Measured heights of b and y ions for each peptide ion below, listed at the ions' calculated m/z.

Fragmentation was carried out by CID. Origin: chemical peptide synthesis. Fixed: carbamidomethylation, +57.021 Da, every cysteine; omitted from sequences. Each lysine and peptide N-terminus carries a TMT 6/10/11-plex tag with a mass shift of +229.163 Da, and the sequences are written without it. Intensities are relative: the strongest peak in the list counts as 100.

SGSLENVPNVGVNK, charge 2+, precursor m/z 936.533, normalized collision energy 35
> 317.202  2 [b1]
> 374.224  2 [b2]
> 376.276  6 [y1]
> 461.256  7 [b3]
> 490.319  11 [y2]
> 574.340  6 [b4]
> 589.387  3 [y3]
> 646.409  23 [y4]
> 703.382  18 [b5]
> 745.477  9 [y5]
> 817.425  52 [b6]
> 859.520  4 [y6]
> 916.494  72 [b7]
> 956.573  100 [y7]
> 1055.641  12 [y8]
> 1127.589  5 [b9]
> 1169.684  14 [y9]
> 1226.658  10 [b10]
> 1283.679  3 [b11]
> 1298.727  6 [y10]
> 1382.748  4 [b12]
> 1411.811  2 [y11]
> 1496.791  4 [b13]
> 1498.843  2 [y12]
> 1555.864  2 [y13]

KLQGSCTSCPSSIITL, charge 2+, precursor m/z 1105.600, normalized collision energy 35
> 587.428  4 [b1]
> 660.871  2 [b8^2+]
> 700.512  3 [b2]
> 730.435  5 [y7]
> 740.886  22 [b9^2+]
> 789.413  1 [b10^2+]
> 828.571  5 [b3]
> 832.929  11 [b11^2+]
> 876.445  30 [b12^2+]
> 885.592  2 [b4]
> 890.465  2 [y8]
> 932.987  67 [b13^2+]
> 972.624  3 [b5]
> 989.529  100 [b14^2+]
> 1040.053  45 [b15^2+]
> 1078.545  1 [y10]
> 1132.655  2 [b6]
> 1233.703  4 [b7]
> 1320.735  7 [b8]
> 1480.765  17 [b9]
> 1664.850  1 [b11]
> 1751.882  1 [b12]
> 1864.966  1 [b13]

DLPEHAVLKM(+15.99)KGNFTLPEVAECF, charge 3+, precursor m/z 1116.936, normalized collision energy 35
> 326.117  4 [y2]
> 345.197  9 [b1]
> 446.740  4 [b6^2+]
> 458.281  7 [b2]
> 526.197  9 [y4]
> 625.265  2 [y5]
> 684.377  7 [b4]
> 731.445  13 [b9^2+]
> 754.308  2 [y6]
> 804.963  4 [b10^2+]
> 821.435  9 [b5]
> 851.360  48 [y7]
> 892.473  6 [b6]
> 944.463  30 [y14^2+]
> 964.444  9 [y8]
> 983.592  7 [b11^2+]
> 991.541  13 [b7]
> 1012.102  4 [b12^2+]
> 1065.492  7 [y9]
> 1069.124  13 [b13^2+]
> 1104.625  2 [b8]
> 1142.658  11 [b14^2+]
> 1179.634  6 [y16^2+]
> 1193.182  19 [b15^2+]
> 1229.168  2 [y17^2+]
> 1249.724  100 [b16^2+]
> 1264.687  4 [y18^2+]
> 1298.250  4 [b17^2+]
> 1333.216  4 [y19^2+]
> 1362.772  11 [b18^2+]
> 1397.737  2 [y20^2+]
> 1412.306  6 [b19^2+]
> 1446.264  15 [y21^2+]
> 1447.824  9 [b20^2+]
> 1461.883  4 [b9]
> 1502.806  17 [y22^2+]
> 1512.346  15 [b21^2+]

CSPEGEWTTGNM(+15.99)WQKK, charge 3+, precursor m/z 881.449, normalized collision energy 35
> 376.276  33 [y1]
> 703.328  67 [b4]
> 733.534  67 [y2]
> 861.592  100 [y3]
> 889.392  67 [b6]
> 970.509  33 [y12^2+]
> 1047.672  33 [y4]
> 1083.556  67 [y14^2+]
> 1127.072  33 [y15^2+]
> 1176.519  33 [b8]

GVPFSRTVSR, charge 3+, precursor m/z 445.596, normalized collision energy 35
> 131.579  3 [y2^2+]
> 175.119  16 [y1]
> 231.637  1 [y4^2+]
> 262.151  9 [y2]
> 287.192  6 [b1]
> 309.688  3 [y5^2+]
> 353.204  5 [y6^2+]
> 361.219  13 [y3]
> 386.260  100 [b2]
> 426.738  10 [y7^2+]
> 437.261  31 [b6^2+]
> 462.267  47 [y4]
> 475.264  24 [y8^2+]
> 483.313  2 [b3]
> 487.785  11 [b7^2+]
> 524.799  7 [y9^2+]
> 537.319  29 [b8^2+]
> 580.835  89 [b9^2+]
> 630.381  27 [b4]
> 717.413  7 [b5]

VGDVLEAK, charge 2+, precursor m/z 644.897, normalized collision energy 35
> 329.239  10 [b1]
> 345.223  2 [y4^2+]
> 376.276  19 [y1]
> 386.260  4 [b2]
> 447.313  33 [y2]
> 501.287  100 [b3]
> 576.355  16 [y3]
> 600.355  18 [b4]
> 689.440  21 [y4]
> 713.440  13 [b5]
> 788.508  94 [y5]
> 842.482  29 [b6]
> 903.535  4 [y6]
> 913.519  12 [b7]
> 960.556  35 [y7]

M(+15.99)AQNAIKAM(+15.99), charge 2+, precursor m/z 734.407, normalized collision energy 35
> 594.348  17 [y3]
> 616.365  50 [b7^2+]
> 651.884  100 [b8^2+]
> 690.344  17 [b4]
> 874.465  17 [b6]

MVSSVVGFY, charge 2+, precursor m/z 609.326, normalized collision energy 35
> 329.150  14 [y2]
> 386.171  19 [y3]
> 460.279  14 [b2]
> 485.239  24 [y4]
> 733.412  33 [b5]
> 832.480  48 [b6]
> 889.501  100 [b7]
> 1036.570  10 [b8]

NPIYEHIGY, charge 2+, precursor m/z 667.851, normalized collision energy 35
> 344.213  2 [b1]
> 352.187  1 [y3]
> 489.246  4 [y4]
> 492.261  100 [b6^2+]
> 548.803  42 [b7^2+]
> 554.350  6 [b3]
> 577.314  31 [b8^2+]
> 618.288  1 [y5]
> 717.413  7 [b4]
> 781.352  1 [y6]
> 846.456  29 [b5]
> 983.515  10 [b6]
> 991.488  2 [y8]